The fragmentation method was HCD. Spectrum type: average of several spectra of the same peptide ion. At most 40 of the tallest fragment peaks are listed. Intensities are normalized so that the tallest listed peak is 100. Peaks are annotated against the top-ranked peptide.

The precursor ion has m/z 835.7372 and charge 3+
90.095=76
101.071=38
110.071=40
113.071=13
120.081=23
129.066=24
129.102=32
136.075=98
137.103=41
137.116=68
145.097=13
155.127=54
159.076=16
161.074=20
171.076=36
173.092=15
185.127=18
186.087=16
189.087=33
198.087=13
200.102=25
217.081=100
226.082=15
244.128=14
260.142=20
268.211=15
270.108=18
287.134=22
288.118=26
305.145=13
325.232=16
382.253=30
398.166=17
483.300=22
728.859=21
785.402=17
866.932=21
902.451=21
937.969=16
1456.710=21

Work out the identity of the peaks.
155.127 [y1+ +K(+8.01)]; 268.211 [y2+ +L]; 325.232 [y3+ +G]; 382.253 [y4+ +G]; 483.300 [y5+ +T]; 1456.710 [y14+]; 728.859 [y14++]; 785.402 [y15++ +I]; 866.932 [y16++ +Y]; 902.451 [y17++ +A]; 937.969 [y18++ +A]; 217.081 [b2+ +TD]; 288.118 [b3+ +A]; 137.116 [y1-H2O+]; 270.108 [b3-H2O+]; 398.166 [b4-H2O+]; 189.087 [a2+]; 145.097 [internal TA-CO]; 159.076 [internal TG]; 173.092 [internal TA]; 200.102 [internal AQ]; 244.128 [internal TAA]; 287.134 [internal NTA]; 101.071 [Q immonium]; 136.075 [Y immonium]

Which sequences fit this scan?
- TDAQNTAAYIGNGDR(+10.01)AETYTGGLK(+8.01) (very strong)

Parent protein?
Outer membrane porin C (ompC, P06996), residues 224 to 247.